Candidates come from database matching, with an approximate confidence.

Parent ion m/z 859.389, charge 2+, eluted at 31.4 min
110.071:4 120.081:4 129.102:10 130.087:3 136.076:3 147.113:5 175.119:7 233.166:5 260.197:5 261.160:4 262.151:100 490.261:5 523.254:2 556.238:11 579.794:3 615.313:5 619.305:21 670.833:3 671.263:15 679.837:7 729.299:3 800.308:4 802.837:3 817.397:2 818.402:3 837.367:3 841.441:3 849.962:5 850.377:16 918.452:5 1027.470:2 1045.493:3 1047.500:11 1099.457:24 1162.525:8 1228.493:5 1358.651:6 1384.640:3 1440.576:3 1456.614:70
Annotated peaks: 120.08 imm F | 175.12 y1 | 233.17 a2 | 261.16 b2 | 262.15 y2 | 490.26 y4 | 556.24 b5 | 619.31 y5 | 671.26 b6 | 729.30 y13++ | 800.31 b7 | 802.84 y14++ | 850.38 parent-H2O++ | 918.45 y8 | 1047.50 y9 | 1099.46 b10 | 1162.53 y10 | 1228.49 b11 | 1440.58 y13-NH3 | 1456.61 b13
Candidates:
#1 IFTGDDELADELDSR plus a sodium ion in place of a proton (+21.982 Da), site not determined (90%)
Protein match: Methyl-coenzyme M reductase subunit alpha (mcrA, Q6LWZ5)
Position in protein: 169-183
Organism: Methanococcus maripaludis

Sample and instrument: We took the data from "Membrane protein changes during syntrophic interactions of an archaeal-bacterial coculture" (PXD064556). The study covers Nitratidesulfovibrio vulgaris str. Hildenborough and Methanococcus maripaludis S2. The sample: treatment: monoculture; material: whole cells; medium: CCMA medium, anaerobic, 37 °C; time: stationary phase. Cleaved with trypsin. Mass spectrometer: Orbitrap Exploris 480. Fragmentation method: HCD.